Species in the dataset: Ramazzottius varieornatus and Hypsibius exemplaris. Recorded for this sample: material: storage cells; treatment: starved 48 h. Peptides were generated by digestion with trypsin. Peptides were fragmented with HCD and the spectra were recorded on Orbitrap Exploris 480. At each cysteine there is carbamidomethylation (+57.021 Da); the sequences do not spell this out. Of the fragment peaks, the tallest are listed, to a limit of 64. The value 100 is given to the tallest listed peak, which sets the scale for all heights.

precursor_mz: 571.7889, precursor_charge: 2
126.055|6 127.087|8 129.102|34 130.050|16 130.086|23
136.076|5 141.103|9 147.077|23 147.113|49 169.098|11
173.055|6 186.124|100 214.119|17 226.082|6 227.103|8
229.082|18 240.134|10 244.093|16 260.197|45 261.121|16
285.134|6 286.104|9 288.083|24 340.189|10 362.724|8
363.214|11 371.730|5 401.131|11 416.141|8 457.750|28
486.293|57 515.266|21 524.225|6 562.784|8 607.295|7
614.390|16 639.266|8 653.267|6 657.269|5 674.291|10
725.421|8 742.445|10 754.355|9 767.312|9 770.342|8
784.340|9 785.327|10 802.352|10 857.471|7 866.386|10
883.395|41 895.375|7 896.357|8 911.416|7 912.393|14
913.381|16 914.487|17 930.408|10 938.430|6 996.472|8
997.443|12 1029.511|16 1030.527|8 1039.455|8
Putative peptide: (+42.01)-ADGDQKPEIK (99%)
Molecular formula: C48H79N13O19
Explained intensity: 51%
Cleavages seen: 8 of 9
Protein match: Skp1-related protein (RvY_17765-1, A0A1D1W9Z5)
Precursor neutral mass: 1141.563 Da
What each peak is:
mz,ion
147.113,y1 +K
260.197,y2 +I
486.293,y4 +PE
614.390,y5 +K
742.445,y6 +Q
371.730,y6++
857.471,y7 +D
914.487,y8 +G
457.750,y8++
1029.511,y9 +D
515.266,y9++
229.082,b2 +(+42.01)-AD
286.104,b3 +G
401.131,b4 +D
996.472,b9
129.102,y1-H2O
130.086,y1-NH3
725.421,y6-NH3
362.724,y6-H2O++
363.214,y6-NH3++
639.266,b6-H2O
562.784,p-H2O++
173.055,internal-DG
227.103,internal-PE
244.093,internal-DQ
288.083,internal-DGD
340.189,internal-PEI
416.141,internal-DGDQ